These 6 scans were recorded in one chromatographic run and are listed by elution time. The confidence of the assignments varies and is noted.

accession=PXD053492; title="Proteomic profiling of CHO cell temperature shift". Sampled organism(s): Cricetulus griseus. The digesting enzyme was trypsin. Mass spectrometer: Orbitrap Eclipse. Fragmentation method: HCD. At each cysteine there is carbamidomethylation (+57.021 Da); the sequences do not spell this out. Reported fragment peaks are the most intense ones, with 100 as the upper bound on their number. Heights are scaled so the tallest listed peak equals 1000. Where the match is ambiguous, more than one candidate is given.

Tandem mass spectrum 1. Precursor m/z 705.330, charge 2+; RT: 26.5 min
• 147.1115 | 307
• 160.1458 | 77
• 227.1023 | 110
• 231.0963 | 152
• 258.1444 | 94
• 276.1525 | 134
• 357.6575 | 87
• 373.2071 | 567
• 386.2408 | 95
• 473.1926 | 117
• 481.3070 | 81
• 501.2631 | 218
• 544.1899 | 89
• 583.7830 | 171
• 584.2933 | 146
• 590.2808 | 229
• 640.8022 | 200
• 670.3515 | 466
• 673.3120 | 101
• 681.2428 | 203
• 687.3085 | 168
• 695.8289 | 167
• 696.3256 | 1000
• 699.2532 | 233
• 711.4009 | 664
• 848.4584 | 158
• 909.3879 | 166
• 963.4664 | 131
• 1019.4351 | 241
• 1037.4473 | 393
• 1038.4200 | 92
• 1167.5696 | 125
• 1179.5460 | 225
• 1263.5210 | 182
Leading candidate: ETSEDHPIGAPEK
Probability correct: 0.99
Theoretical neutral mass: 1408.6470 Da
Cleavages seen: 8 of 12
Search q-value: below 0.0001
Observed mass: 1408.645 Da
Annotation: 147.11 y1+, 276.15 y2+, 373.21 y3+, 501.26 y5+, 711.40 y7+, 848.46 y8+, 1179.55 y11+, 590.28 y11++, 640.80 y12++, 231.10 b2+, 699.25 b6+, 909.39 b8+, 1037.45 b10+, 258.14 y2-H2O+, 544.19 b5-H2O+, 681.24 b6-H2O+, 1019.44 b10-H2O+, 696.33 p-H2O++, 227.10 internal PE

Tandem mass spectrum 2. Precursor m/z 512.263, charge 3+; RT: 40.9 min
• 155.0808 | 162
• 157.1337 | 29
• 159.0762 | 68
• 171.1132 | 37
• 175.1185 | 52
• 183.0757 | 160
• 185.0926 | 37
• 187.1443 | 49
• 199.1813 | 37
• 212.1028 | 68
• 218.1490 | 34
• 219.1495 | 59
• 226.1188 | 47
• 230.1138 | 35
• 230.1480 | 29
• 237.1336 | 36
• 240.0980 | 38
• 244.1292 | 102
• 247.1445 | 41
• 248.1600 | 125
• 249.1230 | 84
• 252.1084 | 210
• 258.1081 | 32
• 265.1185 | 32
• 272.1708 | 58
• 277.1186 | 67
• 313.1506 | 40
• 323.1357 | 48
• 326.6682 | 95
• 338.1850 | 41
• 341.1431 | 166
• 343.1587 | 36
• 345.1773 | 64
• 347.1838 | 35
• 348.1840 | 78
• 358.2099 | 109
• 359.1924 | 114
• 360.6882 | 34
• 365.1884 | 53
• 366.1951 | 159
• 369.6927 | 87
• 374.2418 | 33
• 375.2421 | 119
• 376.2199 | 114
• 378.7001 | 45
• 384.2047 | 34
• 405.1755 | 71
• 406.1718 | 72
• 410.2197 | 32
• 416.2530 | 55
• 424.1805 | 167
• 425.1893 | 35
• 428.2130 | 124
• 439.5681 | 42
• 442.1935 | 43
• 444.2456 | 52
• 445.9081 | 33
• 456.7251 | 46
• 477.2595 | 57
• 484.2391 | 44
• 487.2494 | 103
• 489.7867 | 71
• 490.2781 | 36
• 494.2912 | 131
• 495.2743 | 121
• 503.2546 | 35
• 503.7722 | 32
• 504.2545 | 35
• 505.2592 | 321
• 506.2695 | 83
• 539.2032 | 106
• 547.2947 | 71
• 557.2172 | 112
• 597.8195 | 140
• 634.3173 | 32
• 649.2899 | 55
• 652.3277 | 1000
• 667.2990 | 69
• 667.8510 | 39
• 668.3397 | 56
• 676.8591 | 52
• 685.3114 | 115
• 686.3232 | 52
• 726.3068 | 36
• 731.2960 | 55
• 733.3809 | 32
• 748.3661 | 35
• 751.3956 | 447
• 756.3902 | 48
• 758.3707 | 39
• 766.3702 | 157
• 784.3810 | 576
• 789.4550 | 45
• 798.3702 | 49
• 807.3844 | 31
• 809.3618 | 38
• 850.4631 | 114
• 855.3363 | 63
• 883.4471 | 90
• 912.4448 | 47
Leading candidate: SLSAFQKGNCPLGR
Probability correct: 0.90
Theoretical neutral mass: 1533.7722 Da
Cleavages seen: 5 of 13
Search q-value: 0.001
Observed mass: 1533.767 Da
Annotation: 175.12 y1+, 359.19 b4+, 634.32 b6+, 410.22 b8++, 652.33 b12++

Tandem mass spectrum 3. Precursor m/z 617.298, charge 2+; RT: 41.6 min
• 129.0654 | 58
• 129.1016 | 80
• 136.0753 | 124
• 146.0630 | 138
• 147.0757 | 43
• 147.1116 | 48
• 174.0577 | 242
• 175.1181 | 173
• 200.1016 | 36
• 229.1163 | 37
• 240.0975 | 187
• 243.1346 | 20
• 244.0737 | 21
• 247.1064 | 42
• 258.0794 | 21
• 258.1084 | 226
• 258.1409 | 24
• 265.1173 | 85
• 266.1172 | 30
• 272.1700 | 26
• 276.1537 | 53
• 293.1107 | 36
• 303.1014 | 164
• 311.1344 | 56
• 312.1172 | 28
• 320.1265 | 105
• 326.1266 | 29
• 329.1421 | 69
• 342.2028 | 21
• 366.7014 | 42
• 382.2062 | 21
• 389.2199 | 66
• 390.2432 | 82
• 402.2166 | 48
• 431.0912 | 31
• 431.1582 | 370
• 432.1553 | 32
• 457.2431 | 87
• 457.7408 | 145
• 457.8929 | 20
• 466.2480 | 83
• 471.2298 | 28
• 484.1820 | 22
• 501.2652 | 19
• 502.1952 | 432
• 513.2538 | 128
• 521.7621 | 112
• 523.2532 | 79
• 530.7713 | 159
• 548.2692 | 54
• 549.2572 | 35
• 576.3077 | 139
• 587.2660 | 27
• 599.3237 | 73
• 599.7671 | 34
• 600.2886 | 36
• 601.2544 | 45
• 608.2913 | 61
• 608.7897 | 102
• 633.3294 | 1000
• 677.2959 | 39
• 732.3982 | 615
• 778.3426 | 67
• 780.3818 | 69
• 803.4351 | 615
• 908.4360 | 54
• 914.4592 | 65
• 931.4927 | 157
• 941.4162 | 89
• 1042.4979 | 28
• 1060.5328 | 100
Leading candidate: [Acetyl]-MEQAVGGESKR
Probability correct: 0.99
Theoretical neutral mass: 1232.5819 Da
Cleavages seen: 8 of 10
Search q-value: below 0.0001
Observed mass: 1232.581 Da
Annotation: 175.12 y1+, 390.24 y3+, 576.31 y5+, 633.33 y6+, 732.40 y7+, 366.70 y7++, 803.44 y8+, 402.22 y8++, 931.49 y9+, 466.25 y9++, 1060.53 y10+, 530.77 y10++, 174.06 b1+, 303.10 b2+, 431.16 b3+, 502.20 b4+, 914.46 y9-NH3+, 457.24 y9-H2O++, 457.74 y9-NH3++, 521.76 y10-H2O++, 484.18 b4-H2O+, 146.06 a1+, 608.29 p-H2O++, 200.10 internal QA, 240.10 internal EQ-H2O, 258.11 internal EQ, 311.13 internal EQA-H2O, 329.14 internal EQA

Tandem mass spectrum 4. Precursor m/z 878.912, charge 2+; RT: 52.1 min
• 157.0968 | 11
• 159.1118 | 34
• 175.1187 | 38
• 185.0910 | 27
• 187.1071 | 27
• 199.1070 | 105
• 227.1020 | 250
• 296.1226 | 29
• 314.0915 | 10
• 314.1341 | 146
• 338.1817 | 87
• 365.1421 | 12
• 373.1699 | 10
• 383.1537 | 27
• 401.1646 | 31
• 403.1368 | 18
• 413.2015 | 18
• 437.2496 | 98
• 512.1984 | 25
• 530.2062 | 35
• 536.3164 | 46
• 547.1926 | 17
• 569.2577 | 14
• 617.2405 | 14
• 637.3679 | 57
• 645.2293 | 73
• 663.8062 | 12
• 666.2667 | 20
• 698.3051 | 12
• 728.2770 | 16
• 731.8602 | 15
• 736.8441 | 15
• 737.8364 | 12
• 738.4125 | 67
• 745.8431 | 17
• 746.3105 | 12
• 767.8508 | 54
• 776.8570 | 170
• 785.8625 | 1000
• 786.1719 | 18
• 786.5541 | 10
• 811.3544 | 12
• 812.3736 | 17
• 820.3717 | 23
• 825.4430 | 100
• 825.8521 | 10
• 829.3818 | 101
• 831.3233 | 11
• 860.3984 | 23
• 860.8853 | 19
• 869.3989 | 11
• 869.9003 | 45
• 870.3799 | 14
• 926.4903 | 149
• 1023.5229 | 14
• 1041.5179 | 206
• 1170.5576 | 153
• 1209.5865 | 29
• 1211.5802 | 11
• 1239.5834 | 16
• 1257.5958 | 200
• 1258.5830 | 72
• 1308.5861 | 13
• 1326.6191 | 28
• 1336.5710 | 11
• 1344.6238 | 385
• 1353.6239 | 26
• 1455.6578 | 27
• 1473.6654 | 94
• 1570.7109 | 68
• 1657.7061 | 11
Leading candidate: VSPESSEDTSTTVVYR
Probability correct: 0.99
Theoretical neutral mass: 1755.8163 Da
Cleavages seen: 15 of 15
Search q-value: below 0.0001
Observed mass: 1755.809 Da
Annotation: 175.12 y1+, 338.18 y2+, 437.25 y3+, 536.32 y4+, 637.37 y5+, 738.41 y6+, 825.44 y7+, 926.49 y8+, 1041.52 y9+, 1170.56 y10+, 1257.60 y11+, 1344.62 y12+, 1473.67 y13+, 1570.71 y14+, 785.86 y14++, 829.38 y15++, 187.11 b2+, 413.20 b4+, 1239.58 y11-H2O+, 1326.62 y12-H2O+, 663.81 y12-H2O++, 1455.66 y13-H2O+, 776.86 y14-H2O++, 820.37 y15-H2O++, 569.26 b6-H2O+, 159.11 a2+, 869.90 p-H2O++, 157.10 internal SP-CO, 185.09 internal SP, 199.11 internal PE-CO, 227.10 internal PE, 296.12 internal SPE-H2O, 314.13 internal SPE, 401.16 internal SPES, 530.21 internal PESSE

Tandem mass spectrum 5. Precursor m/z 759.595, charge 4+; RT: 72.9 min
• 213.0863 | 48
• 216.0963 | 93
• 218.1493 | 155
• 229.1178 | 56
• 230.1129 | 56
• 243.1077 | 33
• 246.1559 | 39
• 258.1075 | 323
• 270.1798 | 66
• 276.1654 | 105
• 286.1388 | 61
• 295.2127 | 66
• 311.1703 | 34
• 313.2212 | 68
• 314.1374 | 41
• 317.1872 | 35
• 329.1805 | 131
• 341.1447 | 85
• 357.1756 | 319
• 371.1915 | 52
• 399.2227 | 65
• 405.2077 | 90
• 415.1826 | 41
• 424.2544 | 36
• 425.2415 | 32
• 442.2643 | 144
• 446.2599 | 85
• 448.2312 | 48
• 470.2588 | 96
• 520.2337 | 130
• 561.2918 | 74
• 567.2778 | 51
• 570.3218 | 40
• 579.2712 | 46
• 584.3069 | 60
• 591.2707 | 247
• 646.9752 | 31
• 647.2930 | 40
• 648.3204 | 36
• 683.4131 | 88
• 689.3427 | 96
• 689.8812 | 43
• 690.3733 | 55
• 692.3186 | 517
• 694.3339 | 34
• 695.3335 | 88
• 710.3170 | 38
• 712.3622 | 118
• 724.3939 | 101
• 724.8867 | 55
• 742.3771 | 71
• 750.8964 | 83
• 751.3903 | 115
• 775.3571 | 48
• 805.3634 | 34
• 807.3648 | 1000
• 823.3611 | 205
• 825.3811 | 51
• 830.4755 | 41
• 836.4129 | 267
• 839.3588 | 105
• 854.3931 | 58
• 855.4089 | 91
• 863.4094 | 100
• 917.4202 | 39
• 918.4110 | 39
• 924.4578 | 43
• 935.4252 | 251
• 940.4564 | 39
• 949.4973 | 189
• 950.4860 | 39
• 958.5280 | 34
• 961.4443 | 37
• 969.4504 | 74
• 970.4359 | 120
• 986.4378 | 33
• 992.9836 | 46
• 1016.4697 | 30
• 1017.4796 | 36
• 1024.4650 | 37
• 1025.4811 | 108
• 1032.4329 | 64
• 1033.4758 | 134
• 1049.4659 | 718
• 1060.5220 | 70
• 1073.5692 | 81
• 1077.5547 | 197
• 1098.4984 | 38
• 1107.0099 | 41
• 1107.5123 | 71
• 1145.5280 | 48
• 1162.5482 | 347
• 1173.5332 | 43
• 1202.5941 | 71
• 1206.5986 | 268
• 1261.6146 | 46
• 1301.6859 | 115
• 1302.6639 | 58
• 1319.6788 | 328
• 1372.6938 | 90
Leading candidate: SQEM[Oxidation]VHLVNKEPSETPDQFMTADETR
Probability correct: 0.80
Observed mass: 3034.351 Da
Annotation: 276.17 y2+, 405.21 y3+, 520.23 y4+, 591.27 y5+, 692.32 y6+, 823.36 y7+, 970.44 y8+, 1098.50 y9+, 216.10 b2+, 940.46 b8+, 863.41 b15++, 969.45 b17++, 1033.48 b18++, 1107.01 b19++, 1145.53 y20-H2O++, 854.39 b15-H2O++, 1024.47 b18-H2O++, 1107.51 b19++ M+1
Likely interfering peptide: AGEVINQPMMMAAR (2+), giving 246.16 y2+, 258.11 b3+, 357.18 b4+, 448.23 y4+, 470.26 b5+, 579.27 y5+, 584.31 b6+, 710.32 y6+, 712.36 b7+, 807.36 y7+, 935.43 y8+, 1049.47 y9+, 1162.55 y10+, 1261.61 y11+

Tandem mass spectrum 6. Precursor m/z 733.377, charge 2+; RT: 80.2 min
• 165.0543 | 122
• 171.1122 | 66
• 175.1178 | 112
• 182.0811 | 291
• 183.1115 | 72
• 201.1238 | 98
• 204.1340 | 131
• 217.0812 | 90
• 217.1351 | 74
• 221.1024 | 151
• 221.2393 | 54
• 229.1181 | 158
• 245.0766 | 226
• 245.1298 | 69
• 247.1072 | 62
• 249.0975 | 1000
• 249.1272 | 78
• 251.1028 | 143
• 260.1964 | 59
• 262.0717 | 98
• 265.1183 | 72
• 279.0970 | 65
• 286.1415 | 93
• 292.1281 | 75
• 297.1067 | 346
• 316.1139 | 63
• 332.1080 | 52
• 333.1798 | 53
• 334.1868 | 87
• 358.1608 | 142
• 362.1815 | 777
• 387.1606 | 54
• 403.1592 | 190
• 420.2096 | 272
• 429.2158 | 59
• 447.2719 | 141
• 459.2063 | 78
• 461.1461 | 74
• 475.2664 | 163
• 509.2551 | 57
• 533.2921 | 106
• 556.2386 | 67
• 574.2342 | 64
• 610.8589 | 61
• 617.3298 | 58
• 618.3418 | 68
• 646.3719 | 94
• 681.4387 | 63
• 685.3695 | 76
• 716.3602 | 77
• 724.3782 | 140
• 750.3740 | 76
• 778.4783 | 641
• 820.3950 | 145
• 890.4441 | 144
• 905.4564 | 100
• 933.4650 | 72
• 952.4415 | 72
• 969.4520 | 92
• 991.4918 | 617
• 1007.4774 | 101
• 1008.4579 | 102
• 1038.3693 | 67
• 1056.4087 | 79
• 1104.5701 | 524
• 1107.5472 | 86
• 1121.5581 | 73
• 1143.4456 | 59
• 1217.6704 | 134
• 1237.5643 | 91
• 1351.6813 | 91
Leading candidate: [Gln->pyro-Glu]-QHIISEELISEGK
Probability correct: 0.99
Theoretical neutral mass: 1464.7460 Da
Cleavages seen: 8 of 12
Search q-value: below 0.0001
Observed mass: 1464.739 Da
Annotation: 204.13 y2+, 333.18 y3+, 420.21 y4+, 533.29 y5+, 646.37 y6+, 991.49 y9+, 1104.57 y10+, 1217.67 y11+, 249.10 b2+, 362.18 b3+, 475.27 b4+, 933.47 b8+, 221.10 a2+, 334.19 a3+, 447.27 a4+, 724.38 p-H2O++, 183.11 internal IS-H2O, 201.12 internal IS, 217.08 internal SE, 459.21 internal ISEE